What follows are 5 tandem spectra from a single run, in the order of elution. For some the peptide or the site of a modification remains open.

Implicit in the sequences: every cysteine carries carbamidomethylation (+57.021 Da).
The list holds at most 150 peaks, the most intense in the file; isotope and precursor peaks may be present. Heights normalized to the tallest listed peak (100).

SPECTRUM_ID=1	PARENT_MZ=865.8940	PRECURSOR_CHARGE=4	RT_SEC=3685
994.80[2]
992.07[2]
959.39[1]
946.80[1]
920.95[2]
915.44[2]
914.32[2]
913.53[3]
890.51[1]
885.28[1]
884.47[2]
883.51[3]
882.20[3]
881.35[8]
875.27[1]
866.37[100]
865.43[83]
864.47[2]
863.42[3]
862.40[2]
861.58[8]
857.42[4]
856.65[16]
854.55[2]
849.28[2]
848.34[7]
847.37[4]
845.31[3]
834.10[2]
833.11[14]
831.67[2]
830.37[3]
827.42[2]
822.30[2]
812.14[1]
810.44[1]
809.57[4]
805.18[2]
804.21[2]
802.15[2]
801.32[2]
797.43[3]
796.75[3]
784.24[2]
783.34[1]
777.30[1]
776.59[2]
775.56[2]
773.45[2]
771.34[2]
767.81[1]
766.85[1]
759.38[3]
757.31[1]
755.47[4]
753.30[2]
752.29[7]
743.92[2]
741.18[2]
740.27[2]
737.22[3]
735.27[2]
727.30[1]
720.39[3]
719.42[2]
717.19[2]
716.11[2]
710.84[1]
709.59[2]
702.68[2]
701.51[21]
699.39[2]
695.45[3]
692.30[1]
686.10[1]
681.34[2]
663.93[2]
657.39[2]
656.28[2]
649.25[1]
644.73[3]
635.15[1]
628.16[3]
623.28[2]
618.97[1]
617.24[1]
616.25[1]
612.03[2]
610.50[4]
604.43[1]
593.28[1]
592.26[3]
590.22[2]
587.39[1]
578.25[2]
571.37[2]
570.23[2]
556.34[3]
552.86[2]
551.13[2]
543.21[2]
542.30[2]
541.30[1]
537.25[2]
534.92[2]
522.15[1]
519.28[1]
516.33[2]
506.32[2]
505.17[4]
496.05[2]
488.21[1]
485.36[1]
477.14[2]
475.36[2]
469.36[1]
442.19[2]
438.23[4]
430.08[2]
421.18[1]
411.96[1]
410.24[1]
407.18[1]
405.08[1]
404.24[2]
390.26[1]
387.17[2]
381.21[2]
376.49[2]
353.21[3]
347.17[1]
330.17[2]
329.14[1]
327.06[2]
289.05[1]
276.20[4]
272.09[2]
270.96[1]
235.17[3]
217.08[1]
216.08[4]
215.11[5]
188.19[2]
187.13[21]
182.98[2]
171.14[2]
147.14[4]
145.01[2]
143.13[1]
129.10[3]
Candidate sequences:
1. TISQIKLESEM[Oxidation]ETDCKAPTAGSGQECSTQEK picked at isotope +1 85%
Mods: oxidation on M11; Intensity explained: 13%; Precursor neutral mass: 3459.547 Da (M+1 peak); Order not shown by the fragments: T1-I2, S3-I5, K6-E8, S9-Q24, S27-T28
Marked peaks: y1-H2O+ at 129.10 | y1+ at 147.14 | a2+ at 187.13 | b2+ at 215.11 | y2+ at 276.20 | y3-NH3+ at 387.17 | y3+ at 404.24 | y4-NH3+ at 488.21 | b5+ at 543.21 | y5+ at 592.26 | y5+ iso1 at 593.28 | y6-NH3+ at 735.27 | y6+ at 752.29 | y6+ iso1 at 753.30 | y7+ at 881.35 | y7+ iso1 at 882.20 | b8+ at 913.53

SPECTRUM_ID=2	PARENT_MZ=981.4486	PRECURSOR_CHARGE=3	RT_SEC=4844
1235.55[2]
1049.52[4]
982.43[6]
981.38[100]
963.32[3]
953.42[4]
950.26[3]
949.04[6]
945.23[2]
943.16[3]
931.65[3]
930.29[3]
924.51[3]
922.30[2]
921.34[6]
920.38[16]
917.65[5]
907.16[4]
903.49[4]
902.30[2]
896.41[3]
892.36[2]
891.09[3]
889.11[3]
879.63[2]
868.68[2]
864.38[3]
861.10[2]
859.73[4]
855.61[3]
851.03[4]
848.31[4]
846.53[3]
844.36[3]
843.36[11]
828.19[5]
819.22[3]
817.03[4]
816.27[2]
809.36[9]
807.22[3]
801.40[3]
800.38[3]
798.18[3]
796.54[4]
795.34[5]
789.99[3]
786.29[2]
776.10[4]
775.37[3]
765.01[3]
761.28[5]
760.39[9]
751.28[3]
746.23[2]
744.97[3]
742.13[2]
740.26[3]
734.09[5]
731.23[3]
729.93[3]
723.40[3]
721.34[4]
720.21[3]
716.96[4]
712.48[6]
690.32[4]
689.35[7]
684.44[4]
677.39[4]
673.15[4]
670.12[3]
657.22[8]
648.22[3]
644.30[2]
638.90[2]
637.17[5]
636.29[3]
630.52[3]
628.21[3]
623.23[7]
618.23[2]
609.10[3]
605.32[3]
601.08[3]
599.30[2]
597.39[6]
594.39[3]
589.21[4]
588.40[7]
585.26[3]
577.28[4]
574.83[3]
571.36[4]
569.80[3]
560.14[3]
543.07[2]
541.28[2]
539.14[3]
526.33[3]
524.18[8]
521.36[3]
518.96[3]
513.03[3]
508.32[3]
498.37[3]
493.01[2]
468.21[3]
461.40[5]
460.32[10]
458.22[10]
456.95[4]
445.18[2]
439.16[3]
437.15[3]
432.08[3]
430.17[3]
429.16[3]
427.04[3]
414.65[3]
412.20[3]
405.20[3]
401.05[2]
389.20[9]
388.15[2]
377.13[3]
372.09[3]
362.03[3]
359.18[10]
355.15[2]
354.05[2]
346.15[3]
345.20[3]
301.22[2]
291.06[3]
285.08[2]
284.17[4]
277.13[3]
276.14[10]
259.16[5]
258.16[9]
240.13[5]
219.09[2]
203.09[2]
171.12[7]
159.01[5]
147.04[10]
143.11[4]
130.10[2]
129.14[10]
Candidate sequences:
1. AVIKNADMSEEM[Oxidation]QQDSVECATQALEK picked at isotope +1 90%
2. AVIKNADM[Oxidation]SEEMQQDSVECATQALEK picked at isotope +1 10%
The site of the modification is ambiguous.
Mods: oxidation on M12; Intensity explained: 23%; Precursor neutral mass: 2941.324 Da (M+1 peak); Order not shown by the fragments: A1-V2, S9-D15, S16-V17
Marked peaks for the leading candidate: y1-H2O+ at 129.14 | a2+ at 143.11 | y1+ at 147.04 | b2+ at 171.12 | y2+ at 276.14 | b3+ at 284.17 | y3+ at 389.20 | b4+ at 412.20 | y4+ at 460.32 | b5-H2O+ at 508.32 | b5+ at 526.33 | y5+ at 588.40 | b6+ at 597.39 | y6+ at 689.35 | y6+ iso1 at 690.32 | b7+ at 712.48 | y7+ at 760.39 | y7+ iso1 at 761.28 | b8+ at 843.36 | b8+ iso1 at 844.36 | y8+ at 920.38 | y8+ iso1 at 921.34 | y9+ at 1049.52 | y11+ at 1235.55

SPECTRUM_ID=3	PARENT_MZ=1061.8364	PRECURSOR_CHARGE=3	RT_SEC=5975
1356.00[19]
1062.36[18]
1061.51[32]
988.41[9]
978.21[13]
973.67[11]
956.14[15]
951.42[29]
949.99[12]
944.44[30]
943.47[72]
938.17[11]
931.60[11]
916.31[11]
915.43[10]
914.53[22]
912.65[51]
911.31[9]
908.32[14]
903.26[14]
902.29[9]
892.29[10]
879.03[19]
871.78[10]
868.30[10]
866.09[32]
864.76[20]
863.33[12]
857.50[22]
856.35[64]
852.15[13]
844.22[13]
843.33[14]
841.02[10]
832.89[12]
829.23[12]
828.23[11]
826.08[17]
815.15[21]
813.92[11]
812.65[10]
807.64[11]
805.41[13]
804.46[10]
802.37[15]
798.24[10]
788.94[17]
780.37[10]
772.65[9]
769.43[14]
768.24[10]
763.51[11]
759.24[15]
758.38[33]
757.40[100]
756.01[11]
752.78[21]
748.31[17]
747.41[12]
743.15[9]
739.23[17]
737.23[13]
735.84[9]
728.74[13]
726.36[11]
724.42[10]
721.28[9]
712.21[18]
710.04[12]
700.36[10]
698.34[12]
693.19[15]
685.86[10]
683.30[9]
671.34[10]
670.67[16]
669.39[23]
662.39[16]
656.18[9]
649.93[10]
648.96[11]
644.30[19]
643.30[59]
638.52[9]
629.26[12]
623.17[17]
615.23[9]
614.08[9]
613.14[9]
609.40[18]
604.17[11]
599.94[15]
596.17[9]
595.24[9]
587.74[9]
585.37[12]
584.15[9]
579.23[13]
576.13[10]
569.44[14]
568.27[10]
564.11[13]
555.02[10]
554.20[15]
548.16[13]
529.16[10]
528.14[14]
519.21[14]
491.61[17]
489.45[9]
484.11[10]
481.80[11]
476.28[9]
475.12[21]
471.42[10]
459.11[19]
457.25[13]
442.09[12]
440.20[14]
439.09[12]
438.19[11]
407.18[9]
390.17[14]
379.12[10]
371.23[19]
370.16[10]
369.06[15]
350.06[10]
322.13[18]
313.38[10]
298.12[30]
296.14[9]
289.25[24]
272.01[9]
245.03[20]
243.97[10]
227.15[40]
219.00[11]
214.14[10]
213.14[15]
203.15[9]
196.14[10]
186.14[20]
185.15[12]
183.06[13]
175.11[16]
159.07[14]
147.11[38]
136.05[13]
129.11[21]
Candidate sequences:
1. NVKLEEEDEEDEPEAAALDLSVNPASVGGR picked at isotope +1 75%
2. N[Deamidated]VKLEEEDEEDEPEAAALDLSVNPASVGGR 15%
A deamidated peptide is hard to tell from a heavier isotope of the unmodified one.
Precursor neutral mass: 3182.487 Da (M+1 peak)
Marked peaks for the leading candidate: y1+ at 175.11 | a2+ at 186.14 | y3+ at 289.25 | y5+ at 475.12 | y7+ at 643.30 | y7+ iso1 at 644.30 | y8+ at 757.40 | y8+ iso1 at 758.38 | y17++ at 813.92 | y9+ at 856.35 | y9+ iso1 at 857.50 | b15++ at 879.03 | b16++ at 914.53 | y10+ at 943.47 | y10+ iso1 at 944.44 | b17++ at 949.99

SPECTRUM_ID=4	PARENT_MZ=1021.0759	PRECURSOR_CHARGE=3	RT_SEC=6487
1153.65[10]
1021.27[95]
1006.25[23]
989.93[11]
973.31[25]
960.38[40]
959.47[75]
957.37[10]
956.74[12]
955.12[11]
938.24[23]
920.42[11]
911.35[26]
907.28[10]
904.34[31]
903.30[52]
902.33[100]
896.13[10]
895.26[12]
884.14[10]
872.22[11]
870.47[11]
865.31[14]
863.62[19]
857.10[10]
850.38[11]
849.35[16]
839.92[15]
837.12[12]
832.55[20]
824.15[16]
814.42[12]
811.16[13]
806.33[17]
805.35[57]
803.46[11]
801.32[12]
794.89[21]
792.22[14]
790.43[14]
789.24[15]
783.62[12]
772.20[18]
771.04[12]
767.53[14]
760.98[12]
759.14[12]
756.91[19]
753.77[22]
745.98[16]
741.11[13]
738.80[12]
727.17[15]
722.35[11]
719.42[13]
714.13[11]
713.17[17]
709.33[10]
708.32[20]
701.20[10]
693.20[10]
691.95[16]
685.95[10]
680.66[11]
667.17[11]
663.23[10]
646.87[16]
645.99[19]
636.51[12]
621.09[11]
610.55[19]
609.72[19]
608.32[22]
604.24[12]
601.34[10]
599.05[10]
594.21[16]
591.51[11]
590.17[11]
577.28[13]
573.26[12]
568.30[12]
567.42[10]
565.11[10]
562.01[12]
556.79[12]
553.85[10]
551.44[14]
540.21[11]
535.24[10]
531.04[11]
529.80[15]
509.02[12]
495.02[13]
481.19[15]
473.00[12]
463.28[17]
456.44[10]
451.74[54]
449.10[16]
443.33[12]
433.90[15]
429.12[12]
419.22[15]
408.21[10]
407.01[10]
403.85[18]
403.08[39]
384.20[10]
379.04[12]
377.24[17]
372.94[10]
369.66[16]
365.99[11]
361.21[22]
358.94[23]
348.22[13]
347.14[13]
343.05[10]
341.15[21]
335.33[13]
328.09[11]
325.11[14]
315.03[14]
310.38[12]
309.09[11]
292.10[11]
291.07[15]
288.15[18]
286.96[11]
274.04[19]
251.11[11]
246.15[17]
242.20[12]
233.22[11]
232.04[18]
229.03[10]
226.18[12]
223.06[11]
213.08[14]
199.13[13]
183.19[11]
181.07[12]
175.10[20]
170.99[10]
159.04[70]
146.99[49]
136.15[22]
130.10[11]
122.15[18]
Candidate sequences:
1. ACESCYTTQSYQWYSWGPPNMQCR picked at isotope +1 95%
Mods: only the fixed ones; Intensity explained: 27%; Precursor neutral mass: 3060.206 Da (M+1 peak); Order not shown by the fragments: A1-E3, S4-T7, Q9-W16, Q22-C23
Marked peaks: imm. Y at 136.15 | imm. W at 159.04 | y1+ at 175.10 | b3+ at 361.21 | y6++ at 403.08 | y7++ at 451.74 | y3+ at 463.28 | y4-NH3+ at 577.28 | b5-H2O+ at 590.17 | y4+ at 594.21 | y5+ at 708.32 | y5+ iso1 at 709.33 | y6+ at 805.35 | y6+ iso1 at 806.33 | b7+ at 872.22 | y7+ at 902.33 | y7+ iso1 at 903.30 | y8+ at 959.47 | y8+ iso1 at 960.38 | b8+ at 973.31

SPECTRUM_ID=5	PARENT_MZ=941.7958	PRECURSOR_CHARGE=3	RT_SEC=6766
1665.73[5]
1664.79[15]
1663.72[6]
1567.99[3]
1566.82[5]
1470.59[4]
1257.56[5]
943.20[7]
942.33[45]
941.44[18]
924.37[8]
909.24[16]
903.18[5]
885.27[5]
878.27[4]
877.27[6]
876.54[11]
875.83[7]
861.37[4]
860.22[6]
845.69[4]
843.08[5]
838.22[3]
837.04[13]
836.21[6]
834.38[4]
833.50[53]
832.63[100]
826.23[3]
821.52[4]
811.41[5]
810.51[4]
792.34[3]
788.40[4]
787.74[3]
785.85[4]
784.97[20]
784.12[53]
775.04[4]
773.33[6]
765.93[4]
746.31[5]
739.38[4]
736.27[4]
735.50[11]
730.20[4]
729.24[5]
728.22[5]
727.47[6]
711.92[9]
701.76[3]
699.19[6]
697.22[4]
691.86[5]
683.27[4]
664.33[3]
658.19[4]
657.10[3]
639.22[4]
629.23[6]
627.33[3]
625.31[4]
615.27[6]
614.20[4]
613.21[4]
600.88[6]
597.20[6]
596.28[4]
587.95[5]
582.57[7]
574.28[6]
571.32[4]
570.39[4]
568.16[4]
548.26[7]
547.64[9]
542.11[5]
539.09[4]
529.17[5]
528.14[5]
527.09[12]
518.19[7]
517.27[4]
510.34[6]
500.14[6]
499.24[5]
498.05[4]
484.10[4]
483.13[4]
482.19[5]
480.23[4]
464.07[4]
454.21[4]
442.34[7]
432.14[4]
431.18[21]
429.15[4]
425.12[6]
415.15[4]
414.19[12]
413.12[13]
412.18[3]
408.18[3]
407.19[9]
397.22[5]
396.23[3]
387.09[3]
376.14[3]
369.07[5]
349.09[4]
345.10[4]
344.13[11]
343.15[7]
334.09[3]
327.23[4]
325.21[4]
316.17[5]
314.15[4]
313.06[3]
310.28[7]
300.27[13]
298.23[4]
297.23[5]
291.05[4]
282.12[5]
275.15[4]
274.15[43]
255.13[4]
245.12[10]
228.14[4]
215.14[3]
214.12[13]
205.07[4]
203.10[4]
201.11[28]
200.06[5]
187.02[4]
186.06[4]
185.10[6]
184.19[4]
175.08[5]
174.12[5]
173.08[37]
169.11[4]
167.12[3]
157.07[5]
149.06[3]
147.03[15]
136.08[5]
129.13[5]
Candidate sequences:
1. SIVNLDSPM[Oxidation]VSPPPDYPGEFFKDVR picked at isotope +1 95%
Mods: oxidation on M9; Intensity explained: 30%; Precursor neutral mass: 2822.366 Da (M+1 peak); Order not shown by the fragments: S1-I2, N4-S11, P14-D15, P17-E19, K22-D23
Marked peaks: imm. Y at 136.08 | y1-H2O+ at 157.07 | a2+ at 173.08 | y1+ at 175.08 | b2+ at 201.11 | y2+ at 274.15 | b3-H2O+ at 282.12 | b3+ at 300.27 | b4-H2O+ at 396.23 | y4+ at 517.27 | y9++ at 547.64 | b6-NH3+ at 625.31 | y5+ at 664.33 | y12++ at 735.50 | y13++ at 784.12 | y6+ at 811.41 | y14++ at 832.63 | y10+ at 1257.56 | y13+ at 1566.82 | y13+ iso1 at 1567.99 | y14+ at 1663.72

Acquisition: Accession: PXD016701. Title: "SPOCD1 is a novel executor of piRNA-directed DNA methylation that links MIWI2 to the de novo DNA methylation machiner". The sample was prepared from Mus musculus. The study asks how the piRNA-guided protein MIWI2 directs de novo DNA methylation of young transposable elements in male foetal germ cells. Anti-HA affinity purifications from foetal testes of mice carrying HA-tagged SPOCD1 were compared with the same purification from wild-type testes to find SPOCD1-associated proteins, with lysates treated with benzonase. Proteolysis was carried out with trypsin. Instrument = Orbitrap Fusion Lumos; fragmentation = HCD. MS2 resolution: low (0.5 m/z tolerance).